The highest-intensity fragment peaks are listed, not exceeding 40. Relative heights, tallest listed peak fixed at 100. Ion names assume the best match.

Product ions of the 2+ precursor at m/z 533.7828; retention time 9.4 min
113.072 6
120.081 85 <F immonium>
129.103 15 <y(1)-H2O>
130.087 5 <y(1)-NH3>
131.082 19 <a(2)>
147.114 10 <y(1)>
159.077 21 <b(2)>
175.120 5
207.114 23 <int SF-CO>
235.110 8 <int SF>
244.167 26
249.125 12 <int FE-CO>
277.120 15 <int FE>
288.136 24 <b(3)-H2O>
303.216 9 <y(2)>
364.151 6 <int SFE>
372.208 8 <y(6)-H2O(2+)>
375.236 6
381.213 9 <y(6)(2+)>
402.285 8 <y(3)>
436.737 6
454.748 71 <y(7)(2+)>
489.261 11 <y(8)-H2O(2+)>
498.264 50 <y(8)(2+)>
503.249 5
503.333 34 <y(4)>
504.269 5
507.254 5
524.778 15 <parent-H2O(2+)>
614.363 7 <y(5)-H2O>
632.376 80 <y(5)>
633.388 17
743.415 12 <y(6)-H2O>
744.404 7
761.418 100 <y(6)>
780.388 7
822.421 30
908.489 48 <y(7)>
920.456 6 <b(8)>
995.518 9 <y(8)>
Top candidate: ASFEETVRK (confidence 99%)
Mods: none; Molecular formula: C46H75N13O16; Precursor error: +5.2 ppm; Intensity explained: 85%; Observed mass: 1065.551 Da; Residues whose order the peaks leave open: none

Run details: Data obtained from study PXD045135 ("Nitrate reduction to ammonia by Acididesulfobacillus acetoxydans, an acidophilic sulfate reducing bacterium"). The sample analysed here came from Acididesulfobacillus acetoxydans. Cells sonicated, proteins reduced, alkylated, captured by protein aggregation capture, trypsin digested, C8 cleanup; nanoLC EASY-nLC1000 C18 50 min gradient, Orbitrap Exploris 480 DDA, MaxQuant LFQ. Sample details: strain: DSM 29876; material: cells; medium: anoxic basal medium with glycerol and yeast extract; time: mid-exponential phase; treatment: sulfate as electron acceptor (20 mM sulfate). Proteins were subjected to digestion with trypsin. Fragment spectra were generated by HCD and measured on Orbitrap Exploris 480.